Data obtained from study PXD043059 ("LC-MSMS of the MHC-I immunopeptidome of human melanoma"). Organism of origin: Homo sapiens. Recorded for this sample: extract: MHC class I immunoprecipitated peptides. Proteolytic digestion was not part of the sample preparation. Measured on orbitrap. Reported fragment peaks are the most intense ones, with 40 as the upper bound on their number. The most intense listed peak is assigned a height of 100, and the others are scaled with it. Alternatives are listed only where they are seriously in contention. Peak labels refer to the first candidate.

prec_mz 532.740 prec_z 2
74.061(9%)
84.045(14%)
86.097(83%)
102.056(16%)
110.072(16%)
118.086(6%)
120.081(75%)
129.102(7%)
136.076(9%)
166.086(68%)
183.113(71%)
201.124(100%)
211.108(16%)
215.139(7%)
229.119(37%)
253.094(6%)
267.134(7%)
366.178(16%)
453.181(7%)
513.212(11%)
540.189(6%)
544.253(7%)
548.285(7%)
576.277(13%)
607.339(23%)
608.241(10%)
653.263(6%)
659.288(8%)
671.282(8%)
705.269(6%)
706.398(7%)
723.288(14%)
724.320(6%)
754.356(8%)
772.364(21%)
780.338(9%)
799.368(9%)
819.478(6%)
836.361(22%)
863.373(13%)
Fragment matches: 74.061 = imm. T, 84.045 = imm. E-H2O, 86.097 = imm. L/I, 102.056 = a1, 110.072 = imm. H, 120.081 = imm. F, 166.086 = y1, 201.124 = a2, 211.108 = b2-H2O, 229.119 = b2, 253.094 = internal DH, 267.134 = y2, 366.178 = internal LDH, 453.181 = y4-H2O, 513.212 = internal LDHM[Oxidation], 544.253 = y5-CH4SO, 576.277 = b5-H2O, 705.269 = y6-H2O, 772.364 = y7-CH4SO, 780.338 = b7-H2O, 836.361 = y7
Likeliest peptide: EVLDHM[Oxidation]GTF
Reliability: very high
Not ruled out: -
Explained intensity: 71%; Backbone bonds with an ion: 3 of 8; Protein: Origin recognition complex subunit 2 (ORC2, Q13416); Measured neutral mass: 1063.465 Da; Order taken from the database: E1-V2, L3-G7